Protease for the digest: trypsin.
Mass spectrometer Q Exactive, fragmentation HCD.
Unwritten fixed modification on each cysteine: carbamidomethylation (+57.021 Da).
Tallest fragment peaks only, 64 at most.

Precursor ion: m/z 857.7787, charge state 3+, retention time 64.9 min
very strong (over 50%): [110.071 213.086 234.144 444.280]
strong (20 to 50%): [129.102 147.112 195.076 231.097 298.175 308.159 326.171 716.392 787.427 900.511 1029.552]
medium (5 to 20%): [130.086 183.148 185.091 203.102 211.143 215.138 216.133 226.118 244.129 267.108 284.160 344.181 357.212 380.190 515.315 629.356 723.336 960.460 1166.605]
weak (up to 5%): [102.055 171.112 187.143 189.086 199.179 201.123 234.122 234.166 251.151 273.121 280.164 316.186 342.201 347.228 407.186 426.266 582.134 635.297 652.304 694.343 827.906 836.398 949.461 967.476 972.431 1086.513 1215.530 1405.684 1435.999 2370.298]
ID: [Acetyl]-STLIDKYDLSNLHEIASGGAPLSK
Match confidence: 90%
Calculated monoisotopic mass: 2570.3228 Da | Explained intensity: 84% | Bond coverage: 13 of 23 | Neutral mass: 2570.314 Da | Residues the ladder does not order: S1-T2, I4-L12
Annotation:
110.071 → immonium H
444.280 → y4
234.144 → y2
213.086 → b2-H2O
326.171 → b3-H2O
787.427 → y9
129.102 → y1-H2O
1029.552 → y11
900.511 → y10
231.097 → b2
298.175 → int PLS
716.392 → y8
147.112 → y1
344.181 → b3
629.356 → y7
216.133 → y2-H2O
203.102 → a2
183.148 → int PL-CO
1166.605 → y12
211.143 → int PL
267.108 → int HE
130.086 → y1-NH3
244.129 → int DK
960.460 → b8-H2O
226.118 → int GAP
380.190 → int LHE
215.138 → int TL
357.212 → int IDK
515.315 → y5
426.266 → y4-H2O
102.055 → a1
316.186 → a3
342.201 → int LID
280.164 → int PLS-H2O
273.121 → int ASGG
827.906 → b14-NH3^2
347.228 → y3
201.123 → int LS
187.143 → int TL-CO
251.151 → int LH